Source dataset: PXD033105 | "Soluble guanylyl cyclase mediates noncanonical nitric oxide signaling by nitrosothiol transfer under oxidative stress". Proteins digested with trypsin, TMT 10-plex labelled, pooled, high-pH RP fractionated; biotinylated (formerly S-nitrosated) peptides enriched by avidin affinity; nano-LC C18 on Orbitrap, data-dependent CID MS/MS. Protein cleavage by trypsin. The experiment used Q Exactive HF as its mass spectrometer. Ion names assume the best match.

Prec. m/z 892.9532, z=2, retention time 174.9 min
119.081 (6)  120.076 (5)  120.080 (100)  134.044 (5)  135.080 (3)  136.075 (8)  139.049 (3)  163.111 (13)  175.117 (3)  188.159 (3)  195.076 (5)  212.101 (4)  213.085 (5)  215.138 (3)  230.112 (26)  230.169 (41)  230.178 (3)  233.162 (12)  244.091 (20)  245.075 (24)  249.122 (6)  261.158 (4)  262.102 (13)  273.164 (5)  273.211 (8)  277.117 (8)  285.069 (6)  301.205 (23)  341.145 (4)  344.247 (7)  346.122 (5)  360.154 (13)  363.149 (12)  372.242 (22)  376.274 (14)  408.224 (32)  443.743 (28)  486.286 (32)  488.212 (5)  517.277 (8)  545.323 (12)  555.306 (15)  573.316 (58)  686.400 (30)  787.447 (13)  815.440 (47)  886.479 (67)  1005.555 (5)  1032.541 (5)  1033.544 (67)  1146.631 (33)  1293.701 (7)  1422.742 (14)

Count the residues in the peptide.
Residue count: 14.

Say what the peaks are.
y1 +D at 134.04, y2 +Q at 262.10, y3 +T at 363.15, b1 +(tmt)-A at 301.21, b2 +A at 372.24, b3 +N at 486.29, b4 +S at 573.32, b5 +L at 686.40, b6 +E at 815.44, b7 +A at 886.48, b8 +F at 1033.54, b9 +I at 1146.63, b10 +F at 1293.70, b11 +E at 1422.74, y2-H2O at 244.09, y2-NH3 at 245.08, y3-NH3 at 346.12, b4-H2O at 555.31, a1 at 273.21, a2 at 344.25, a4 at 545.32, a6 at 787.45, a8 at 1005.56, internal-TQ-H2O at 212.10, internal-TQ at 230.11, internal-FI-CO at 233.16, internal-FE-CO at 249.12, internal-FI at 261.16, internal-FE at 277.12, internal-FIF at 408.22, imm. F at 120.08, cleaved tag at 230.17

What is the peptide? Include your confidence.
(tmt)-AANSLEAFIFETQD - 0.90

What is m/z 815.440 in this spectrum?
The signal at m/z 815.440 corresponds to b6, namely the first 6 residues (AANSLE), charge 1+.